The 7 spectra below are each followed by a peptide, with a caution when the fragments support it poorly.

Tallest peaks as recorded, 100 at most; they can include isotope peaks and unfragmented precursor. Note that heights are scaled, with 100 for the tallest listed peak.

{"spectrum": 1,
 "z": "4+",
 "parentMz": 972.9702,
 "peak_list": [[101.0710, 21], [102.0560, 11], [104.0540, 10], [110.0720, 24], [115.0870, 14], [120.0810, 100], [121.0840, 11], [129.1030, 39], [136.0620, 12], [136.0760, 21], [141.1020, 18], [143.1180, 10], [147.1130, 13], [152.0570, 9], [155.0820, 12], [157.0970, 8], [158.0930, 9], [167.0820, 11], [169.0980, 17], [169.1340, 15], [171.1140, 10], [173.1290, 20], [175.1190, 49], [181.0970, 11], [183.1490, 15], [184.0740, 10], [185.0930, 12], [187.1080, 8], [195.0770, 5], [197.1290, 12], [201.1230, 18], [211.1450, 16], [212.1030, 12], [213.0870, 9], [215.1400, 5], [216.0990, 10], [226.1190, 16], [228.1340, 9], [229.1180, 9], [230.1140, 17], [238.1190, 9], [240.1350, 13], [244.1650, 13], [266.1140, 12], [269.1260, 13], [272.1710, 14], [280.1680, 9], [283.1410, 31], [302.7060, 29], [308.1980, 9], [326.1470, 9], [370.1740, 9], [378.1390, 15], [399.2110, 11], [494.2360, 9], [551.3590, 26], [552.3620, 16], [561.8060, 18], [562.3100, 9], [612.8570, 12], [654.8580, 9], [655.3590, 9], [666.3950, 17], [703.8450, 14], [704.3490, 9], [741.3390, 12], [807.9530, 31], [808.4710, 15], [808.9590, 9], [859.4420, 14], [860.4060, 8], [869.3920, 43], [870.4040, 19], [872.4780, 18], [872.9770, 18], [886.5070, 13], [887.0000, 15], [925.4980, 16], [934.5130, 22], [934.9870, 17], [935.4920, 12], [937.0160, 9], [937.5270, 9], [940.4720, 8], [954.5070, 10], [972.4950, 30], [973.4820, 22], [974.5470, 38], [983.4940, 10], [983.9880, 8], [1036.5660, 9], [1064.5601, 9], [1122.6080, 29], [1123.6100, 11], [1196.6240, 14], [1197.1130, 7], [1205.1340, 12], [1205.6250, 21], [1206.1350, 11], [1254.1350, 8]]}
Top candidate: GLSHGSAMQPGNGSVPGQSTAPSS[Phospho]PADSISLQRPIYVR isolated at M+2
How sure: tentative
Alternative assignments: GLSHGSAMQPGNGSVPGQSTAPS[Phospho]SPADSISLQRPIYVR isolated at M+2 [speculative]; GLSHGSAMQPGN[Deamidated]GSVPGQSTAPS[Phospho]SPADSISLQRPIYVR isolated at M+1 [speculative]
Assigned peaks, assuming the first: 101.0710 imm. Q, 104.0540 imm. M, 110.0720 imm. H, 136.0760 imm. Y, 143.1180 a2+, 158.0930 y1-NH3+, 171.1140 b2+, 175.1190 y1+, 216.0990 int(GSA), 240.1350 b3-H2O+, 269.1260 int(PGN), 283.1410 int(QPG), 326.1470 int(PGNG), 370.1740 int(PGQS), 666.3950 y11++, 741.3390 b8+, 807.9530 y14++, 869.3920 b9+, 934.5130 y17-H3PO4++, 934.9870 y16++, 935.4920 y16++ 13C, 983.4940 y17++, 983.9880 y17++ 13C, 1205.1340 y23-H3PO4++, 1254.1350 y23++

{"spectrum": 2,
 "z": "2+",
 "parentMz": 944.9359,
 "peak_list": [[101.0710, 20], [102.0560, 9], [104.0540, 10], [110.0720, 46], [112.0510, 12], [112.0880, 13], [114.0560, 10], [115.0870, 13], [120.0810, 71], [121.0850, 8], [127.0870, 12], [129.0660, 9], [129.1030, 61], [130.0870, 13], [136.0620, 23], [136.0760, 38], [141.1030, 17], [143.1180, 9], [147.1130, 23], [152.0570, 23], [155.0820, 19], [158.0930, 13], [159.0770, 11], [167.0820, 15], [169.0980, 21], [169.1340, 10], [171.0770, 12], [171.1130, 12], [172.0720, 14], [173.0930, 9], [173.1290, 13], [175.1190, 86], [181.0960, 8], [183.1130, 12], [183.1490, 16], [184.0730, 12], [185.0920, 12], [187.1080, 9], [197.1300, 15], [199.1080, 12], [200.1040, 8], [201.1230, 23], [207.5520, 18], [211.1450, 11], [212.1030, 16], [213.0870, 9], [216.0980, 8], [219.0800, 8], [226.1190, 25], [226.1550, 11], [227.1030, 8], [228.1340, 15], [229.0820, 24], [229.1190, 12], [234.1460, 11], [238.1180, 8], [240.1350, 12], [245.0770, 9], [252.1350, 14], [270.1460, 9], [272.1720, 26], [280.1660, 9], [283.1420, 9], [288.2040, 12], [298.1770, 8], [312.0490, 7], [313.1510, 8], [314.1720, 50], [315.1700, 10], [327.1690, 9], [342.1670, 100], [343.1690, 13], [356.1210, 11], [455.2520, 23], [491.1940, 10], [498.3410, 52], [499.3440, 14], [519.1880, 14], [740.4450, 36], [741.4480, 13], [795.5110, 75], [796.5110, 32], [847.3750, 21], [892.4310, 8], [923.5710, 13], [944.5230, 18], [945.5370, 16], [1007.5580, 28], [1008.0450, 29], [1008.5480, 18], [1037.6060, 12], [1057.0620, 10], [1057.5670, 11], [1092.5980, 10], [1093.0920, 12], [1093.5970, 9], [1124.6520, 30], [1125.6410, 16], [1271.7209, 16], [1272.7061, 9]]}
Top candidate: GNS[Phospho]DYFSNQPSLPLIR isolated at M+1
How sure: firm
Calculated monoisotopic mass: 1886.8564 Da
Assigned peaks: 101.0710 imm. Q, 112.0880 imm. R-NH3, 120.0810 imm. F, 121.0850 imm. F 13C, 136.0760 imm. Y, 158.0930 y1-NH3+, 172.0720 b2+, 175.1190 y1+, 280.1660 int(PSL-H2O), 288.2040 y2+, 298.1770 int(PSL), 313.1510 int(QPS), 356.1210 b4-H3PO4+, 498.3410 y4+, 499.3440 y4+ 13C, 519.1880 b5-H3PO4+, 795.5110 y7+, 796.5110 y7+ 13C, 923.5710 y8+, 1037.6060 y9+, 1124.6520 y10+, 1271.7209 y11+

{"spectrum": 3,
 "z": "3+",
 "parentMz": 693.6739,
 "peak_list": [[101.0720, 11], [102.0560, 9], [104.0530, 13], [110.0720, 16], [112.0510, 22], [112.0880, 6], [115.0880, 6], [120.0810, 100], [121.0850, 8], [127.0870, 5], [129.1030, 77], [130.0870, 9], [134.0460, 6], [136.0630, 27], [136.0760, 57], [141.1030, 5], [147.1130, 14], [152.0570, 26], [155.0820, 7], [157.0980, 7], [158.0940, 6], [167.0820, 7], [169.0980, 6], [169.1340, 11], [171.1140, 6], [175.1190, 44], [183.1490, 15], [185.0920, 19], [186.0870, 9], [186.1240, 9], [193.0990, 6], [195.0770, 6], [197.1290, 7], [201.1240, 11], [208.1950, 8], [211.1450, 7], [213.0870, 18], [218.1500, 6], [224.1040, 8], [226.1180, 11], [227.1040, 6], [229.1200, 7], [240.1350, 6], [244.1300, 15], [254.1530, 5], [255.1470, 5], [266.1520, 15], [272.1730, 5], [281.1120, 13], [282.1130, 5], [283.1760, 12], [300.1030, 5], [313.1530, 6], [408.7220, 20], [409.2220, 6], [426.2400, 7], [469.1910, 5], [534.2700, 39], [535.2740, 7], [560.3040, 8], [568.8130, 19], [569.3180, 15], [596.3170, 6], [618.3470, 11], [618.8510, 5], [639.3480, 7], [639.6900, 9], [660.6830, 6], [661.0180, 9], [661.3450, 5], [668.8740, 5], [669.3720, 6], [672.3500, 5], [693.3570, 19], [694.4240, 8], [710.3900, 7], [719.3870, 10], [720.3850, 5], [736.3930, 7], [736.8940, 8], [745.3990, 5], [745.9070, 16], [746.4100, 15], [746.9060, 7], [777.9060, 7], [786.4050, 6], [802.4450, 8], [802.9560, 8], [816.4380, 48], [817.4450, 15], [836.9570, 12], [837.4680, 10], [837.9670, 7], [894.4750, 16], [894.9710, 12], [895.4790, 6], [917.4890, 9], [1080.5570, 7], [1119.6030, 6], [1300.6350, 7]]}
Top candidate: KDS[Phospho]IAM[Oxidation]TVPPRPSTTAGPR isolated at M+1
How sure: firm
Calculated monoisotopic mass: 2077.0027 Da
Assigned peaks: 104.0530 imm. M, 112.0880 imm. R-NH3, 158.0940 y1-NH3+, 175.1190 y1+, 226.1180 b2-H2O+, 227.1040 b2-NH3+, 244.1300 b2+, 255.1470 y2-NH3+, 272.1730 y2+, 313.1530 b3-H3PO4+, 426.2400 b4-H3PO4+, 560.3040 y11-NH3++, 568.8130 y11++, 569.3180 y11++ 13C, 618.3470 y12++, 618.8510 y12++ 13C, 660.6830 precursor-H3PO4+++, 661.0180 precursor-H3PO4+++ 13C, 668.8740 y13++, 669.3720 y13++ 13C, 745.9070 y15-CH4SO++, 746.4100 y15-CH4SO++ 13C, 746.9060 y15-CH4SO++ 13C2, 777.9060 y15++, 786.4050 y8+, 1119.6030 y11-NH3+

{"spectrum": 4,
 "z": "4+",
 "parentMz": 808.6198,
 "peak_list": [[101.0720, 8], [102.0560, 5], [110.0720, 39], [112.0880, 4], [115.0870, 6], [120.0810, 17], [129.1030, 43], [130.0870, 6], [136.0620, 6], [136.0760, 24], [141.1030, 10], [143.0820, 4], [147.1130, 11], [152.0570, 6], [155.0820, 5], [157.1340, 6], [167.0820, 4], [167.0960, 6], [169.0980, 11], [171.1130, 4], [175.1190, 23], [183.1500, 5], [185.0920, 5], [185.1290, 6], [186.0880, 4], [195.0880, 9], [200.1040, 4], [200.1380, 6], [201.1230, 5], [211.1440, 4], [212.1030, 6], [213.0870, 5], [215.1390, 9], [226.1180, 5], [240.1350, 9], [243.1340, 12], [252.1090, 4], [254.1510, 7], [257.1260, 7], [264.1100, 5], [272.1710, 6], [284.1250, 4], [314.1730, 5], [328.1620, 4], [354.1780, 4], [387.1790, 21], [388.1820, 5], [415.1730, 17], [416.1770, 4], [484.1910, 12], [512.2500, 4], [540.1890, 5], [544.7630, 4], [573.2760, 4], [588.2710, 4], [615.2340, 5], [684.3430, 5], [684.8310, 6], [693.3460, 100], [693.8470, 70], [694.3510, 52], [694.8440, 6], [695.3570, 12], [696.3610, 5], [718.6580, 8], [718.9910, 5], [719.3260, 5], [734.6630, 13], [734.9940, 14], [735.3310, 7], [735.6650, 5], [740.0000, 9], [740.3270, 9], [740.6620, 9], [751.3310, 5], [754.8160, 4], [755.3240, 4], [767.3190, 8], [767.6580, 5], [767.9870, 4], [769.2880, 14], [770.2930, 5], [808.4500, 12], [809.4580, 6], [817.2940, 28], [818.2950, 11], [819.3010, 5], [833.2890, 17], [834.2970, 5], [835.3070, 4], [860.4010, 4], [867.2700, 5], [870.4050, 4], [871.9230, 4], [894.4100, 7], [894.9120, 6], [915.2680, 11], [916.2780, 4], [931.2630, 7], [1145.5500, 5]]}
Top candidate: LEAAKEESSKPDASLADSSAGDS[Phospho]GSDEGLAKK isolated at M+1
How sure: fair
Alternative assignments: LEAAKEESSKPDASLADSSAGDSGS[Phospho]DEGLAKK isolated at M+1 [speculative]
Assigned peaks, assuming the first: 102.0560 imm. E, 129.1030 y1-H2O+, 130.0870 y1-NH3+, 147.1130 y1+, 215.1390 a2+, 243.1340 b2+, 314.1730 b3+, 415.1730 y12+++, 544.7630 y11-H3PO4++, 573.2760 y12-H3PO4++, 871.9230 b17++, 1145.5500 y12-H3PO4+

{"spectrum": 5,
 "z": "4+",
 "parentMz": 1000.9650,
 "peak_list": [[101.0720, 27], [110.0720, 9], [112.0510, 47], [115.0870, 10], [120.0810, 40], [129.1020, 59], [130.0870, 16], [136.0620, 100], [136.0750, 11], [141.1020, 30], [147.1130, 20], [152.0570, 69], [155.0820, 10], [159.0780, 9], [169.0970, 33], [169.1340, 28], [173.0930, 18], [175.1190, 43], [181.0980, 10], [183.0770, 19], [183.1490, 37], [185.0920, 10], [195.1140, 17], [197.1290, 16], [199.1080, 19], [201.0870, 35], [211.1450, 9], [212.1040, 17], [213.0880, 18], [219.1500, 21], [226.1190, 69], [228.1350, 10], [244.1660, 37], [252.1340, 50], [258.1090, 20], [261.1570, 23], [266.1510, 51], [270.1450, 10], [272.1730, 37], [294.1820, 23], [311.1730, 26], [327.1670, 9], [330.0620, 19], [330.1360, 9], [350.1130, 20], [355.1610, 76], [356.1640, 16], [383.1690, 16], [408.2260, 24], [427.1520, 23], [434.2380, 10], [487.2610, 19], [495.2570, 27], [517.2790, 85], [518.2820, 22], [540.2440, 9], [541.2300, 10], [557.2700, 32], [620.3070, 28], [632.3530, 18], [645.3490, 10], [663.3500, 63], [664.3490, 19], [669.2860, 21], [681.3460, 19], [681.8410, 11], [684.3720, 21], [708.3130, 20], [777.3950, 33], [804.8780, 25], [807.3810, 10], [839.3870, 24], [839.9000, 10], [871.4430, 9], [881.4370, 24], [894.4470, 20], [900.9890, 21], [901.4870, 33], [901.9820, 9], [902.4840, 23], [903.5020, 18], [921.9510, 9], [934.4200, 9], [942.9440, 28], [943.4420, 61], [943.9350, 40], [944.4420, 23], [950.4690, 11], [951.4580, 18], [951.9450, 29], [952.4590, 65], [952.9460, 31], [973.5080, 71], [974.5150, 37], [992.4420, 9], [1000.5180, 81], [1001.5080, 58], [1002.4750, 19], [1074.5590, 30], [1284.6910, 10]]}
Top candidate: SNQNLNAGVT[Phospho]PAADADQPQEPPAPAT[Phospho]PITPVNPASFNK isolated at M+1
How sure: good
Calculated monoisotopic mass: 3998.8089 Da
Assigned peaks: 101.0720 imm. Q, 120.0810 imm. F, 129.1020 y1-H2O+, 130.0870 y1-NH3+, 147.1130 y1+, 261.1570 y2+, 408.2260 y3+, 427.1520 b4-NH3+, 487.2610 y9++, 495.2570 y4+, 540.2440 b5-NH3+, 557.2700 b5+, 663.3500 y6+, 664.3490 y6+ 13C, 684.3720 y13-H3PO4++, 777.3950 y7+, 900.9890 y18-H3PO4++, 901.4870 y18-H3PO4++ 13C, 901.9820 y18-H3PO4++ 13C2, 973.5080 y9+, 974.5150 y9+ 13C, 1074.5590 y10+, 1284.6910 y12+

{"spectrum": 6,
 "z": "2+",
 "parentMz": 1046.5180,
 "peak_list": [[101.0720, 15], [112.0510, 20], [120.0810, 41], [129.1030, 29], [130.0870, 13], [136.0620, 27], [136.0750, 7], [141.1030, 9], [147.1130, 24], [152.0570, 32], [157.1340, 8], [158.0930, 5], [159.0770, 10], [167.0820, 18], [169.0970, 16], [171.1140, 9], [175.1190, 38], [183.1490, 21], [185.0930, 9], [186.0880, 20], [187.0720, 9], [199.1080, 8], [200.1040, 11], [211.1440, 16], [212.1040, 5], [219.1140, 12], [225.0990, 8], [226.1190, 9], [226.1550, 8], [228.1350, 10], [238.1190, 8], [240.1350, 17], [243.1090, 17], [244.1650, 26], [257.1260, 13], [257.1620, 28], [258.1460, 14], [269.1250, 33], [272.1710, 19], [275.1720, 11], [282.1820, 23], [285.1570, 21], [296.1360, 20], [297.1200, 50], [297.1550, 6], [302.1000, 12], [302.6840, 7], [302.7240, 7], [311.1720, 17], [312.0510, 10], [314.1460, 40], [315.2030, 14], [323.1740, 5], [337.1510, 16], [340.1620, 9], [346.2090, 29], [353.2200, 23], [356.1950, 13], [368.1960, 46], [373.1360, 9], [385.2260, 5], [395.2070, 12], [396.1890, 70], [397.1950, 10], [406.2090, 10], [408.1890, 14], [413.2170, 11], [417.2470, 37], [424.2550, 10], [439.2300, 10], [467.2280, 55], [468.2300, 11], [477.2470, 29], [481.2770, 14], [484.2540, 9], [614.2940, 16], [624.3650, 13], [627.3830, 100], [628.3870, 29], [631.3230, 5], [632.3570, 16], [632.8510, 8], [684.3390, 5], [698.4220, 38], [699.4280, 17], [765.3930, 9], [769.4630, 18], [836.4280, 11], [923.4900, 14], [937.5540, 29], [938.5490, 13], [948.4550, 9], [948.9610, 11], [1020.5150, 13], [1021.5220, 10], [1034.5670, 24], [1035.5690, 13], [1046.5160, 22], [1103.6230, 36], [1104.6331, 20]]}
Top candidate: QGGAVAFAS[Phospho]TPSPAAAPIAAQK isolated at M+1
How sure: tentative
Alternative assignments: QGGAVAFASTPS[Phospho]PAAAPIAAQK isolated at M+1 [speculative]
Assigned peaks, assuming the first: 101.0720 a1+, 120.0810 imm. F, 129.1030 y1-H2O+, 130.0870 y1-NH3+, 141.1030 int(PA-CO), 147.1130 y1+, 158.0930 a2+, 167.0820 int(PS-H2O), 169.0970 int(PA), 171.1140 int(AV), 183.1490 int(PI-CO), 185.0930 int(PS), 186.0880 b2+, 199.1080 int(TP), 200.1040 int(AQ), 211.1440 int(PI), 219.1140 int(AF), 225.0990 b3-H2O+, 228.1350 int(GAV), 240.1350 int(PAA), 243.1090 b3+, 257.1620 y2-H2O+, 258.1460 y2-NH3+, 275.1720 y2+, 282.1820 int(API), 285.1570 int(GGAV), 296.1360 b4-H2O+, 297.1200 b4-NH3+, 311.1720 int(PAAA), 314.1460 b4+, 346.2090 y3+, 353.2200 int(AAPI), 395.2070 b5-H2O+, 396.1890 b5-NH3+, 397.1950 b5-NH3+ 13C, 413.2170 b5+, 417.2470 y4+, 467.2280 b6-NH3+, 468.2300 b6-NH3+ 13C, 481.2770 int(PIAAQ), 484.2540 b6+, 614.2940 b7-NH3+, 627.3830 y6+, 628.3870 y6+ 13C, 631.3230 b7+, 698.4220 y7+, 699.4280 y7+ 13C, 769.4630 y8+, 937.5540 y10+, 938.5490 y10+ 13C, 1103.6230 y12-H2O+, 1104.6331 y12-H2O+ 13C

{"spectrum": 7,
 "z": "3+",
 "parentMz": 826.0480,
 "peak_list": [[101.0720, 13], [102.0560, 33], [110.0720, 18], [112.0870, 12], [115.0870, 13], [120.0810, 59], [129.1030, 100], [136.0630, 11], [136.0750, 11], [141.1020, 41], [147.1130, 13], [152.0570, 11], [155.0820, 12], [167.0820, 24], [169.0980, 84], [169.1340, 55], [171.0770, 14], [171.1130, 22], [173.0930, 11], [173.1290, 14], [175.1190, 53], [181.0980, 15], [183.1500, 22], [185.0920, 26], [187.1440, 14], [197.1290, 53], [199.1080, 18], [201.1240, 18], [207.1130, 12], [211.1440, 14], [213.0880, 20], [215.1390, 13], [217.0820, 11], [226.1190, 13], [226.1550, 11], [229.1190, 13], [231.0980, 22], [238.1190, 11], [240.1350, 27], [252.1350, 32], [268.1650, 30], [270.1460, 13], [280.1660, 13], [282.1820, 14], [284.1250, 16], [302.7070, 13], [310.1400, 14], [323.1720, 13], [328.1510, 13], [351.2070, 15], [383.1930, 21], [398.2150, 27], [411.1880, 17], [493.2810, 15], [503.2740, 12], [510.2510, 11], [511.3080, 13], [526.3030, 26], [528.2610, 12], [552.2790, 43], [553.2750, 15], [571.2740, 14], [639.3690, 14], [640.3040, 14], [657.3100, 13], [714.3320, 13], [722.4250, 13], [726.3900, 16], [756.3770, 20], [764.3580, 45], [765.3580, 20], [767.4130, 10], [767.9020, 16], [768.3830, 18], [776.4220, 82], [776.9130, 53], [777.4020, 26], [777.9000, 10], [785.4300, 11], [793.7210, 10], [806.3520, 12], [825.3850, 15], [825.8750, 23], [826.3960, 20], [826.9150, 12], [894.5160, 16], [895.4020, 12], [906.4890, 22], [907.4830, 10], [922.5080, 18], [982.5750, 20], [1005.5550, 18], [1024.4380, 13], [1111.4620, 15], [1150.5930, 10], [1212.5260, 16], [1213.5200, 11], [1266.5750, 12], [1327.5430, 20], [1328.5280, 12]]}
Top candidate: RAS[Phospho]TIQSPVKDTSEMPDTFER isolated at M+1
How sure: tentative
Alternative assignments: RAST[Phospho]IQSPVKDTSEMPDTFER isolated at M+1 [tentative]
Assigned peaks, assuming the first: 101.0720 imm. Q, 102.0560 imm. E, 112.0870 imm. R-NH3, 120.0810 imm. F, 175.1190 y1+, 226.1190 y3++, 398.2150 b4-H3PO4+, 511.3080 b5-H3PO4+, 552.2790 y4+, 639.3690 b6-H3PO4+, 726.3900 b7-H3PO4+, 764.3580 y6+, 765.3580 y6+ 13C, 806.3520 b7-H2O+, 895.4020 y7+, 922.5080 b9-H3PO4+, 1024.4380 y8+, 1111.4620 y9+, 1212.5260 y10+, 1213.5200 y10+ 13C, 1327.5430 y11+

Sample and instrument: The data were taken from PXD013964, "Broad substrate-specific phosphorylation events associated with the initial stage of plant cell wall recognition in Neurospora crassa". Sampled organism(s): Neurospora crassa. Protease used: trypsin. Acquired on Q Exactive.